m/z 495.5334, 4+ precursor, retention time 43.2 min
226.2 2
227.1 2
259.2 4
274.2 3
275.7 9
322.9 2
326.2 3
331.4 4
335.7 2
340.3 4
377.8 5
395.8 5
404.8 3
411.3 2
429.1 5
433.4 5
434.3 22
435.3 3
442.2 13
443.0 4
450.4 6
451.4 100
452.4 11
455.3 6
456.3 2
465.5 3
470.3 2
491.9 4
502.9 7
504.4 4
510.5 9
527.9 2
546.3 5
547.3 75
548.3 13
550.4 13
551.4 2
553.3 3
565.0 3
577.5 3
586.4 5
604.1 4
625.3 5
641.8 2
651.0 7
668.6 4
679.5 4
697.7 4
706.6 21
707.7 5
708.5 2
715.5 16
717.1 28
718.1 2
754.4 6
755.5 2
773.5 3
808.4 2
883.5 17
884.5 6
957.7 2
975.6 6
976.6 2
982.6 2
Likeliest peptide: [iTRAQ8plex]-EIPETTPVEEVK[iTRAQ8plex]
Chance of being right: 99%
Other contenders: none
Error: -2.0 ppm
Intensity explained: 66%
Source protein: La ribonucleoprotein 4 (Larp4, A0A8I6ABX4)
Measured neutral mass: 1978.104 Da
Fragment annotation:
275.7  y2++
433.4  y1-H2O
434.3  b1
435.3  b1 isotope
451.4  y1
452.4  y1 isotope
502.9  y6++
547.3  b2
548.3  b2 isotope
550.4  y2
551.4  y2 isotope
586.4  b8++
604.1  y8++
668.6  y9++
679.5  y3
706.6  b10-H2O++
715.5  b10++
717.1  y10++
808.4  y4
975.6  b6
976.6  b6 isotope

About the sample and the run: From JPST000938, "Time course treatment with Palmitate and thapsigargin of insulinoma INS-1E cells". Sample source (organism): Rattus rattus. The sample: material: INS-1E insulinoma cells; strain: INS-1E. Enzymatic digestion was performed using trypsin. Instrument: LTQ Orbitrap Velos; fragmentation: CID. The fragment scans are low resolution (about ±0.5 m/z).